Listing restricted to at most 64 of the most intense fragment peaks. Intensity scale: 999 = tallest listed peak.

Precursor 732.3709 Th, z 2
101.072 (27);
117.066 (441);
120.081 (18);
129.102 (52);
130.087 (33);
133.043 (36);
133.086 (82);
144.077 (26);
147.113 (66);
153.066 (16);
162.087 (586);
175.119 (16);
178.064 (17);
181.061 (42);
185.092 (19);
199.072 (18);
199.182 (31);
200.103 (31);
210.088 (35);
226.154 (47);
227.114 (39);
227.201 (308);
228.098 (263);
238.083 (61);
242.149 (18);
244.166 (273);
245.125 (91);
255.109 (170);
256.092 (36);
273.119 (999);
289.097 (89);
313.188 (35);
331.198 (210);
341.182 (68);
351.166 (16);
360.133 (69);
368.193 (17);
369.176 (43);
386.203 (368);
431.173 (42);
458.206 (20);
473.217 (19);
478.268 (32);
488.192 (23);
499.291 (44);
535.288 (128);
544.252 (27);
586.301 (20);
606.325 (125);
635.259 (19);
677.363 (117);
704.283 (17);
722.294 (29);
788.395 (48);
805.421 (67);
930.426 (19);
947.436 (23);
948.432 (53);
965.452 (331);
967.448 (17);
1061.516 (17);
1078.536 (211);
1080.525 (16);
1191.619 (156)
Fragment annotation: 147.113 [y_1], 244.166 [y_2], 331.198 [y_3], 478.268 [y_4], 535.288 [y_5], 606.325 [y_6], 677.363 [y_7], 805.421 [y_8], 965.452 [y_9], 1078.536 [y_10], 1191.619 [y_11], 273.119 [b_2], 386.203 [b_3], 499.291 [b_4], 129.102 [y_1-H2O], 130.087 [y_1-NH3], 226.154 [y_2-H2O], 313.188 [y_3-H2O], 788.395 [y_8-NH3], 947.436 [y_9-H2O], 948.432 [y_9-NH3], 1061.516 [y_10-NH3], 255.109 [b_2-H2O], 256.092 [b_2-NH3], 368.193 [b_3-H2O], 369.176 [b_3-NH3], 117.066 [a_1], 245.125 [a_2], 185.092 [int. SP], 200.103 [int. QA], 242.149 [int. QL], 289.097 [int. C[Carbamidomethyl]Q], 360.133 [int. C[Carbamidomethyl]QA], 431.173 [int. C[Carbamidomethyl]QAA], 473.217 [int. IC[Carbamidomethyl]QA], 101.072 [imm Q], 120.081 [imm F], 133.043 [imm C(cam)]
Candidate peptides: {"[Carbamidomethyl]-SQLIC[Carbamidomethyl]QAAGFSPK": "leaning, 70%"}
Neutral mass: 1462.727 Da

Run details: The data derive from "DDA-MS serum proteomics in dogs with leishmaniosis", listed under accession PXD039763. The sample was taken from Canis lupus familiaris. The proteins underwent trypsin digestion. Tandem mass spectra were obtained on Q Exactive.